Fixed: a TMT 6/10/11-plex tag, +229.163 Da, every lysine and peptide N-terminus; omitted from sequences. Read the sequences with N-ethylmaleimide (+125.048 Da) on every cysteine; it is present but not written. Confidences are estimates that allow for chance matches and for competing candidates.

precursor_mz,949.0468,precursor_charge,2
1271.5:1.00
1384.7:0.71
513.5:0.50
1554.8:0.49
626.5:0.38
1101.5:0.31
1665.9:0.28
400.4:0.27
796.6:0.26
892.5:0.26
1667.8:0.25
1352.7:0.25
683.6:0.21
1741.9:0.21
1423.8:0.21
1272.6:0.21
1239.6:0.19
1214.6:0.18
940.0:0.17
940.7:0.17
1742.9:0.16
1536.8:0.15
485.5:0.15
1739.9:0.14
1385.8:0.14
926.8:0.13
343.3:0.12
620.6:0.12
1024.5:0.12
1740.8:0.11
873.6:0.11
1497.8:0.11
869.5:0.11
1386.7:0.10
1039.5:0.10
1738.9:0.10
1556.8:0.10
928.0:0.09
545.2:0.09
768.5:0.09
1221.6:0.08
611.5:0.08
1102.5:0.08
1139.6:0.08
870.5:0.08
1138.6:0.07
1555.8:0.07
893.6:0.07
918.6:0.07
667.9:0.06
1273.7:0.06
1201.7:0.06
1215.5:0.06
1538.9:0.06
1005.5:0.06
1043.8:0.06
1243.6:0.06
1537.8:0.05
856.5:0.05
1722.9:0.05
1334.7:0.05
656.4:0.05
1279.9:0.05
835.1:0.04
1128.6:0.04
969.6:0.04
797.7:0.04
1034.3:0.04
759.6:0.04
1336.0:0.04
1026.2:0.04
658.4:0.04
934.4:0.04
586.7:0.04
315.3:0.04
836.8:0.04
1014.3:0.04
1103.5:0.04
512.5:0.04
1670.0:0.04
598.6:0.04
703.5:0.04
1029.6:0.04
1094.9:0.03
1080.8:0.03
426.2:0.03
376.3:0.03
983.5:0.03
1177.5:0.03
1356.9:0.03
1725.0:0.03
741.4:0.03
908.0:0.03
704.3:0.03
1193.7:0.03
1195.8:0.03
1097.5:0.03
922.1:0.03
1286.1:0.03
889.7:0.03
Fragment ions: 545.2: y5+, 658.4: y6+, 873.6: y8+, 1101.5: y9+, 1214.6: y10+, 1271.5: y11+, 1384.7: y12+, 1497.8: y13+, 1554.8: y14+, 343.3: b1+, 400.4: b2+, 513.5: b3+, 626.5: b4+, 683.6: b5+, 796.6: b6+, 1024.5: b7+, 1138.6: b8+, 1239.6: b9+, 1352.7: b10+, 1423.8: b11+, 1665.9: b13+, 1722.9: b14+, 741.4: y7-H2O+, 856.5: y8-NH3+, 1221.6: b9-H2O+, 1334.7: b10-H2O+, 315.3: a1+, 768.5: a6+, 1536.8: b12+ or y14-H2O+, 940.0: precursor-H2O++, 797.7: b6+ M+1, 1102.5: y9+ M+1, 1215.5: y10+ M+1, 1272.6: y11+ M+1, 1385.8: y12+ M+1, 1555.8: y14+ M+1
Best candidate: LGILGLCNTLAIEGR (prob. 99%)
Formula: C81[13C]4H146N21[15N]O24S; Share of listed intensity explained: 62%; Backbone bonds with an ion: 13 of 14; Protein: Peroxisomal multifunctional enzyme type 2 (Hsd17b4, P51660); Species: Mus musculus

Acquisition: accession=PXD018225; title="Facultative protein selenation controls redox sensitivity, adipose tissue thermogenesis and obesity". The biological material was derived from Mus musculus. The protein sample was treated with trypsin for digestion. Precursors were fragmented using CID; instrument: LTQ Orbitrap Velos. Expect fragment mass errors of up to 0.5 m/z.